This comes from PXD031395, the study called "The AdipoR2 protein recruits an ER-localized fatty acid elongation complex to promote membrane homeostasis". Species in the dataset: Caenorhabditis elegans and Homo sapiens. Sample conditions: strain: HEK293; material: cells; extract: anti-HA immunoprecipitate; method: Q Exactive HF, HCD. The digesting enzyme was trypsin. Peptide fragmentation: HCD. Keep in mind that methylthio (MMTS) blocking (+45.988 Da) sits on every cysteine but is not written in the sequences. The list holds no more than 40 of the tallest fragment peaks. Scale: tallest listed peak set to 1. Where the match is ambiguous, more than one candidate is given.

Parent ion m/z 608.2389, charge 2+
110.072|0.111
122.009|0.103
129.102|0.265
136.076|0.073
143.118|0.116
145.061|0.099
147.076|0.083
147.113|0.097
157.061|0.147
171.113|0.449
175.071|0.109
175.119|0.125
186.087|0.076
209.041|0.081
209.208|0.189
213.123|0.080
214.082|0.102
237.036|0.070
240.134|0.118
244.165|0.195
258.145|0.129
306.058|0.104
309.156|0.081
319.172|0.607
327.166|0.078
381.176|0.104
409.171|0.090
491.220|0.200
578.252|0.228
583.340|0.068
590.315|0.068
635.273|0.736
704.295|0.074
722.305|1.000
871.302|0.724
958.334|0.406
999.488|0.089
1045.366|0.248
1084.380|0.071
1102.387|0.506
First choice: LGSSCSGSGDSGR 99%
Modified residues: only the fixed ones
Chemical formula: C43H74N16O21S2
Calculated monoisotopic mass: 1214.4656 Da
Explained intensity: 77%
Bonds covered: 10 of 12
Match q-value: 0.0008
From protein: Filaggrin-2 (FLG2, Q5D862)
Position in protein: 263-275
Organism: Homo sapiens
Order not shown by the fragments: G9-D10, S11-G12
Peak labels:
y1: 175.119
y3: 319.172
y5: 491.220
y6: 578.252
y7: 635.273
y8: 722.305
y9: 871.302
y10: 958.334
y11: 1045.366
y12: 1102.387
b2: 171.113
b3: 258.145
y8-H2O: 704.295
y12-H2O: 1084.380
b3-H2O: 240.134
b4-H2O: 327.166
a2: 143.118
int. GS: 145.061
int. SS-CO: 147.076
int. SS-H2O: 157.061
int. SS: 175.071
int. SC-CO: 209.041
int. SC: 237.036